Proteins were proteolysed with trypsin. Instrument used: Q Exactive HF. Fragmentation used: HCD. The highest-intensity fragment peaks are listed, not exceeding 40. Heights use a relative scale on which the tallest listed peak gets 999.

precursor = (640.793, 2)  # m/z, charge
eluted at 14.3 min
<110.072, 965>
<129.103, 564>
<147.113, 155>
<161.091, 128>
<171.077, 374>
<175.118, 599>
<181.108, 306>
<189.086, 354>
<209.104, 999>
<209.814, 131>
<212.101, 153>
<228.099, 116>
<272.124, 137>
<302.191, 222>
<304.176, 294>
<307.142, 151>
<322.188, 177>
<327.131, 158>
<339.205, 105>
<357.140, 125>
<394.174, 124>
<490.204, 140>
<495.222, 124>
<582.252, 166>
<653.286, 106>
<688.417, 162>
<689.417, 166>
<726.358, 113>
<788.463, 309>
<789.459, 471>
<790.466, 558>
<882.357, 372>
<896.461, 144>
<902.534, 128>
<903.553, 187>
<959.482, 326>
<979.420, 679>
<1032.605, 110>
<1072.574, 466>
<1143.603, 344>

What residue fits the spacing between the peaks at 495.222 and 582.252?
The observed gap, 87.030, agrees with the residue mass of serine (S), 87.032.

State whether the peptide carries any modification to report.
Yes, modified as follows: carbamidomethylation on C11.

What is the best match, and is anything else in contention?
TSLPNDASTSC(+57.02)K
Estimated confidence: confident

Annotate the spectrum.
* 129.103 = y1-H2O
* 147.113 = y1
* 161.091 = a2
* 171.077 = b2-H2O
* 189.086 = b2
* 307.142 = y2
* 327.131 = int. PND
* 394.174 = y3
* 490.204 = y9++
* 495.222 = y4
* 582.252 = y5
* 653.286 = y6
* 882.357 = y8
* 979.420 = y9

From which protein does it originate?
phosphoenolpyruvate carboxykinase (ATP) (ptpepck, F1SXA3), residues 52 to 63 (not unique: other genes encoding it, 1).